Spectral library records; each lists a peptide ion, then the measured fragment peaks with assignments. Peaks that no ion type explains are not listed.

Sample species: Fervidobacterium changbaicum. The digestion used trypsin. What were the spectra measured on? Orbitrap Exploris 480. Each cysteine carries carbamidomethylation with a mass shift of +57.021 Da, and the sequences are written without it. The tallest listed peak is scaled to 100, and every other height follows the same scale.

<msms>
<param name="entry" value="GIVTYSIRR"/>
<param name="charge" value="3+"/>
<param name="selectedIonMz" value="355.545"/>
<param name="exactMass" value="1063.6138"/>
<mz>795.451 778.418 694.399 677.375 531.336 514.309 447.761 438.756 398.226 347.705 201.122 183.113 175.118 173.128 171.112 143.118 136.075</mz>
<i>6 11 6 12 5 12 70 7 39 10 11 11 44 30 15 100 24</i>
<ann>"y6" "y6-NH3" "y5" "y5-NH3" "y4" "y4-NH3" "y7²⁺" "y7-H2O²⁺" "y6²⁺" "y5²⁺" "VT internal" "VT-H2O internal" "y1" "VT-CO internal" "b2" "a2" "imm(Y)"</ann>
</msms>
Chance of being right: 99%

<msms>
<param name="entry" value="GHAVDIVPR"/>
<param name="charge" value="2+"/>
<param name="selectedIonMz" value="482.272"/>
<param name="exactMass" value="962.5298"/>
<mz>769.456 698.419 599.351 484.323 272.172 266.125 255.144 195.088 175.119 167.093</mz>
<i>81 35 19 35 18 49 22 100 34 37</i>
<ann>"y7" "y6" "y5" "y4" "y2" "b3" "y2-NH3" "b2" "y1" "a2"</ann>
</msms>
Chance of being right: 99%

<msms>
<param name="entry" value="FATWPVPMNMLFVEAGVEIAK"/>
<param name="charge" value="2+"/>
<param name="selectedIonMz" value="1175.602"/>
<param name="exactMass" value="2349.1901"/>
<mz>1844.966 1648.851 1420.752 1306.711 1062.584 915.519 825.427 824.925 816.452 734.335 687.401 684.348 616.369 603.300 587.268 585.281 488.229 474.183 383.208 343.142 320.161 302.150 288.134 260.140 219.113 218.150 197.128 169.133 159.092 120.081</mz>
<i>57 95 17 14 48 28 24 19 37 22 25 16 19 12 23 17 35 23 22 25 79 43 26 29 37 15 23 35 100 21</i>
<ann>"y17" "y15" "y13" "y12" "y10" "y9" "y15²⁺+i" "y15²⁺" "y8" "PMNMLF internal" "y7" "b6-H2O" "y6" "b5" "PMNML internal" "b5-H2O" "b4-H2O" "PMNM internal" "WPV internal" "PMN internal" "b3" "b3-H2O" "TW internal" "TW-CO internal" "b2" "y2" "PV internal" "PV-CO internal" "imm(W)" "imm(F)"</ann>
</msms>
Chance of being right: 99%

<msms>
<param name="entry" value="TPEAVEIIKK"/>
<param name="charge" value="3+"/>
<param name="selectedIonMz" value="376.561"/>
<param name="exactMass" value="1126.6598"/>
<mz>800.520 630.420 501.375 399.189 388.291 342.876 328.149 306.707 275.207 199.108 171.113 147.113 130.086 129.102</mz>
<i>8 12 15 11 22 32 10 9 24 21 16 50 26 100</i>
<ann>"y7" "y5" "y4" "b4" "y3" "y9³⁺" "b3" "y5-H2O²⁺" "y2" "b2" "a2" "y1" "y1-NH3" "y1-H2O"</ann>
</msms>
Chance of being right: 99%